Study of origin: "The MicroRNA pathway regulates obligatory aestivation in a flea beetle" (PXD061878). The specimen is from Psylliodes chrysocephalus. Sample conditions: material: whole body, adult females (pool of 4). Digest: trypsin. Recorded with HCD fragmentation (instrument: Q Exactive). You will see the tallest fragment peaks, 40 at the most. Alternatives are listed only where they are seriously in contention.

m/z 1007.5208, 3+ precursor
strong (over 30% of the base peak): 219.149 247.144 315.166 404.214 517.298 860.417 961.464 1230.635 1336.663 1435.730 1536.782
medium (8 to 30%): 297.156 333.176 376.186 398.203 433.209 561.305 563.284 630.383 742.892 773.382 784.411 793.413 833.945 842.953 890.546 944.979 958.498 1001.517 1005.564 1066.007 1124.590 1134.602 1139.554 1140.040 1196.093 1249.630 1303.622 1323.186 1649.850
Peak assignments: 1336.663 [y12]; 1230.635 [y23++]; 247.144 [b2]; 219.149 [a2]; 1536.782 [y14]; 404.214 [y4]; 1435.730 [y13]; 517.298 [y5]; 315.166 [y3-H2O]; 1124.590 [y21++]; 561.305 [b5]; 376.186 [b3]; 1249.630 [y11]; 630.383 [y6]; 958.498 [b9]; 333.176 [y3]; 793.413 [b15++]; 784.411 [b15-H2O++]; 773.382 [b7]; 1134.602 [y10]; 742.892 [b14++]; 1649.850 [y15]; 433.209 [b4]; 1001.517 [precursor-H2O+++]; 398.203 [internal GKPD]; 842.953 [b16++]; 1139.554 [b21++]; 833.945 [b16-H2O++]; 1005.564 [y9]; 1196.093 [b22++]; 1323.186 [y25++]; 1066.007 [b20++]
Best candidate: VFEGKPDGKPNTTLTVSDEDFLLLAEGK, 99%
Mods: none; Elemental formula: C135H214N32O46; Cleavages seen: 19 of 27; Protein match: Peroxisomal multifunctional enzyme type 2 (PSYICH_LOCUS8535, A0A9P0GF57); Species: Psylliodes chrysocephalus; Observed mass: 3019.541 Da; Stretches of unproven order: V1-F2, P6-D7, G8-K9, P10-T13, E26-K28
Apparently also in the isolation window: FGC[Carbamidomethyl]C[Carbamidomethyl]WDNITPAEGPFDK, charge 2, m/z 1007.43; its peaks: 563.284 [y5]; 860.417 [y8]; 961.464 [y9]; 1303.622 [y12]